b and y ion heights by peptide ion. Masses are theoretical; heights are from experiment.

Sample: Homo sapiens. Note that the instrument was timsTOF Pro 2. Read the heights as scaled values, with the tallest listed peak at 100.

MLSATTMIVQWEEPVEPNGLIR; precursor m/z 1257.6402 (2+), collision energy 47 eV
669.404 42 y6
736.337 35 b7
849.421 100 b8
994.568 92 y9
1123.611 61 y10
1252.653 79 y11
1262.627 77 b11

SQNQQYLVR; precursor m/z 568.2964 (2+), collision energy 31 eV
216.098 15 b2
274.187 30 y2
330.141 25 b3
387.271 27 y3
458.199 13 b4
550.335 71 y4
586.258 18 b5
678.393 87 y5
749.321 36 b6
806.452 73 y6
862.405 24 b7
920.495 100 y7
961.474 24 b8

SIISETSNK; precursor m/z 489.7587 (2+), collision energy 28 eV
314.207 33 b3
348.188 10 y3
449.235 27 y4
530.282 30 b5
578.278 27 y5
665.310 100 y6
778.394 99 y7
891.478 19 y8

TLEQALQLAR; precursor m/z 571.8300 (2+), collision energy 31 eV
215.139 13 b2
246.156 20 y2
344.182 14 b3
359.240 27 y3
472.240 15 b4
487.299 49 y4
543.277 4 b5
600.383 38 y5
656.361 13 b6
671.420 96 y6
784.420 11 b7
799.478 100 y7
897.504 13 b8
928.521 86 y8
1041.605 22 y9

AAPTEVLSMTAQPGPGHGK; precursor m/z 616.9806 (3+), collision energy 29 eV
325.174 20 y7++
341.182 5 b4
470.225 24 b5
475.246 24 y10++
495.267 3 y5
540.766 15 y11++
552.289 16 y6
569.293 14 b6
584.282 13 y12++
640.824 53 y13++
649.342 100 y7
682.377 14 b7
690.359 25 y14++
754.880 28 y15++
769.409 6 b8
777.400 14 y8
805.404 33 y16++
848.437 17 y9
853.930 40 y17++
949.485 14 y10
1001.497 25 b10
1167.557 6 y12
1280.642 8 y13

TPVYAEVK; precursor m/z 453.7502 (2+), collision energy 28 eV
246.181 24 y2
298.176 6 b3
375.224 21 y3
446.261 21 y4
461.239 18 b4
532.277 16 b5
609.324 100 y5
661.319 11 b6
708.393 43 y6
760.388 13 b7
805.445 31 y7

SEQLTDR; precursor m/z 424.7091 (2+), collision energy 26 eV
290.146 12 y2
345.140 98 b3
391.194 68 y3
458.225 53 b4
504.278 86 y4
632.336 100 y5
674.299 21 b6
761.379 77 y6

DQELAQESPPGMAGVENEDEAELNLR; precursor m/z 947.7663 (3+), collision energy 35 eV
244.093 49 b2
288.203 33 y2
373.135 43 b3
402.246 54 y3
486.219 91 b4
515.330 56 y4
557.257 47 b5
601.786 66 y10++
644.373 42 y5
666.307 62 y11++
685.315 18 b6
715.410 19 y6
715.842 34 y12++
744.352 77 y13++
779.871 30 y14++
814.358 100 b7
844.452 36 y7
845.391 61 y15++
901.390 56 b8
922.428 58 y17++
959.479 45 y8
970.955 64 y18++
998.443 30 b9
1014.471 87 y19++
1078.992 69 y20++
1088.522 31 y9
1095.495 16 b10
1143.021 41 y21++
1152.517 15 b11
1178.540 48 y22++
1202.565 15 y10
1235.082 31 y23++
1283.557 36 b12
1331.607 28 y11
1354.594 18 b13
1411.616 10 b14
1487.697 17 y13
1510.684 26 b15

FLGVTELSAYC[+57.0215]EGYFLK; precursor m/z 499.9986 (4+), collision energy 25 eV
619.282 82 y10++
627.350 79 y5
647.340 67 b6
675.824 100 y11++
840.403 57 y14++

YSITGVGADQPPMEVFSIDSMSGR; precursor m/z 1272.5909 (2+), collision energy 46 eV
537.245 35 y5
621.324 68 b6
652.272 96 y6
765.356 48 y7
864.410 94 b9
992.468 58 b10
999.456 100 y9
1098.525 47 y10
1552.713 28 y14

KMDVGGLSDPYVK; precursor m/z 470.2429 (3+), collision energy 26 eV
375.170 16 b3
506.297 64 y4
531.260 4 b5
575.293 25 y11++
588.281 100 b6
621.324 12 y5
631.808 22 b12++
701.365 15 b7
708.356 20 y6
788.397 18 b8
935.483 18 y9

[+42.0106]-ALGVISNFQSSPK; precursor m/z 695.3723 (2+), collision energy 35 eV
331.198 92 y3
418.230 98 y4
546.288 100 y5
972.515 21 b9
1059.547 42 b10
1146.579 48 b11